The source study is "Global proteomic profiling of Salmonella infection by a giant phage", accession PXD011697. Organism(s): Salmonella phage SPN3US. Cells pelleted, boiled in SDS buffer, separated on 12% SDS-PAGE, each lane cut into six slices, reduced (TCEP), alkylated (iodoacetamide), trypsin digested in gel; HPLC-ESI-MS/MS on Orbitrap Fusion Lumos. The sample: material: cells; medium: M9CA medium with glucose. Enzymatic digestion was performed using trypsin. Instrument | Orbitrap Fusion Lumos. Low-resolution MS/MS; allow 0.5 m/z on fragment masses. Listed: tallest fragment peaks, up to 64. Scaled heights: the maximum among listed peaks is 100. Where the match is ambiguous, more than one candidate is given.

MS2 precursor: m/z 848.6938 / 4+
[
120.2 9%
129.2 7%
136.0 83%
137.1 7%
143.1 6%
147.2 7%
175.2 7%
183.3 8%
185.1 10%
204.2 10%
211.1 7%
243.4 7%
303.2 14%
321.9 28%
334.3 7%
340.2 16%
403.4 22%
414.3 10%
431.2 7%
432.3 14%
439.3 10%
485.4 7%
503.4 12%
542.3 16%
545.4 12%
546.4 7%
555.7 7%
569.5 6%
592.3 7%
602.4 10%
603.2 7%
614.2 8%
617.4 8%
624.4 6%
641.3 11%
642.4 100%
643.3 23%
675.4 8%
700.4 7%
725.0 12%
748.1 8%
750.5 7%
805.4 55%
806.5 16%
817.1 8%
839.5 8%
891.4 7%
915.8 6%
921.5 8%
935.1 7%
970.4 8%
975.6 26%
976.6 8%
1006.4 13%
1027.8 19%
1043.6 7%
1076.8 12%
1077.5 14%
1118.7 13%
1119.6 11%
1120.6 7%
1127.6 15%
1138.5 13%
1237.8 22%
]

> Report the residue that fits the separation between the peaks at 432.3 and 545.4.
Measured gap 113.1 versus residue mass 113.1: a match to leucine or isoleucine (L/I).

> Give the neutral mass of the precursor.
The expression (m/z − 1.00728) × 4 evaluates to 3390.746 Da.

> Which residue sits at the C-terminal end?
K (lysine).

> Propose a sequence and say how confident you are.
[Gln->pyro-Glu]-QSSQQVIHDLLDTLLQHNVTYGIYPIEVGK
Confidence in the match: almost certain

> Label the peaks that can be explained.
| m/z | ion |
|---|---|
| 147.2 | y1 |
| 204.2 | y2 |
| 303.2 | y3 |
| 432.3 | y4 |
| 545.4 | y5 |
| 642.4 | y6 |
| 321.9 | y6(2+) |
| 805.4 | y7 |
| 403.4 | y7(2+) |
| 975.6 | y9 |
| 1138.5 | y10 |
| 542.3 | b5 |
| 641.3 | b6 |
| 891.4 | b8 |
| 1006.4 | b9 |
| 725.0 | b13(2+) |
| 970.4 | b17(2+) |
| 1027.8 | b18(2+) |
| 1077.5 | b19(2+) |
| 1127.6 | b20(2+) |
| 1237.8 | b22(2+) |
| 129.2 | y1-H2O |
| 1118.7 | b20-H2O(2+) |
| 414.3 | y4-H2O or b4 |
| 136.0 | imm. Y |
| 643.3 | y6 M+1 |
| 806.5 | y7 M+1 |
| 976.6 | y9 M+1 |

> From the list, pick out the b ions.
b5, b6, b8, b9, b13, b17, b18, b19, b20 and b22.